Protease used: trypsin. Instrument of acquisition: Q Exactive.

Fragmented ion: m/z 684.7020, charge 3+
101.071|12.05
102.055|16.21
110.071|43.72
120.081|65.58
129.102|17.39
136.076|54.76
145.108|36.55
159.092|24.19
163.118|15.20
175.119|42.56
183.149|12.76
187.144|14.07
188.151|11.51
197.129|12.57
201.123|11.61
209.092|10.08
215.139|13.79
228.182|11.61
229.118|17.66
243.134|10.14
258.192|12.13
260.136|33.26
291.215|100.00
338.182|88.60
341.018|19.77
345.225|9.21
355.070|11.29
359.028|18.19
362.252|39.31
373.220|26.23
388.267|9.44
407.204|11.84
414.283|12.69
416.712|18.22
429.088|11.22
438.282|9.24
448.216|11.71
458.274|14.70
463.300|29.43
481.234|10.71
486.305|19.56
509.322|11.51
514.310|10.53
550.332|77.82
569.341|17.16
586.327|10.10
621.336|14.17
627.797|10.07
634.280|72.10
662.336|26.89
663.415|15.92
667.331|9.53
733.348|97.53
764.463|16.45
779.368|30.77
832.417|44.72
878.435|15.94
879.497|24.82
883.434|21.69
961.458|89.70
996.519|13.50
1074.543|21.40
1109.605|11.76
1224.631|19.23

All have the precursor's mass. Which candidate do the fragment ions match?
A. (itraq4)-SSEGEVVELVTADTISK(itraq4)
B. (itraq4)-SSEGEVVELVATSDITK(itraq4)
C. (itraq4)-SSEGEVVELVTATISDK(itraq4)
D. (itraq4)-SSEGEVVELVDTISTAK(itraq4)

Option: D; peptide: (itraq4)-SSEGEVVELVDTISTAK(itraq4).

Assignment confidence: very strong, 99%
Fragment matches:
imm(E) 102.055
intact tag 145.108
y1 291.215
y2-NH3 345.225
y2 362.252
b3 448.216
y3 463.300
y4 550.332
b5 634.280
y5 663.415
b6 733.348
y6 764.463
b7 832.417
y7 879.497
b8 961.458
b9 1074.543